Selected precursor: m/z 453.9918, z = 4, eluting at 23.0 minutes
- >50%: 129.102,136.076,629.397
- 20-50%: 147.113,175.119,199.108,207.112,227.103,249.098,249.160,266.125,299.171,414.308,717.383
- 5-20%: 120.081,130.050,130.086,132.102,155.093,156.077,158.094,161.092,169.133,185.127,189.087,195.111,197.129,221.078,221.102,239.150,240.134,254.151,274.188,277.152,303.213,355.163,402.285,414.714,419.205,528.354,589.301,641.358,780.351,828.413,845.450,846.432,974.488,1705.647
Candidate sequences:
- TSQKPVTPEQGEEVRK | 0.99
Elemental formula: C76H129N23O28; Monoisotopic mass: 1811.9377 Da; Precursor error: +0.2 ppm; Backbone bonds with an ion: 8 of 15
Peak identities: y1-18 at 129.102 | y6 at 717.383 | y1 at 147.113 | y7 at 845.450 | y1-17 at 130.086 | a2 at 161.092 | y7-17 at 828.413 | y3 at 402.285 | b6 at 641.358 | y8 at 974.488 | y7-17^2+ at 414.714 | b2 at 189.087 | y2 at 303.213

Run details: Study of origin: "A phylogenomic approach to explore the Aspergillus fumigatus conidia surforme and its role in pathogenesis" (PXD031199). Conditions of this sample: material: conidial surface peptides (trypsin shaving); medium: potato dextrose agar. Peptides were generated by digestion with trypsin. Acquisition instrument: Q Exactive HF.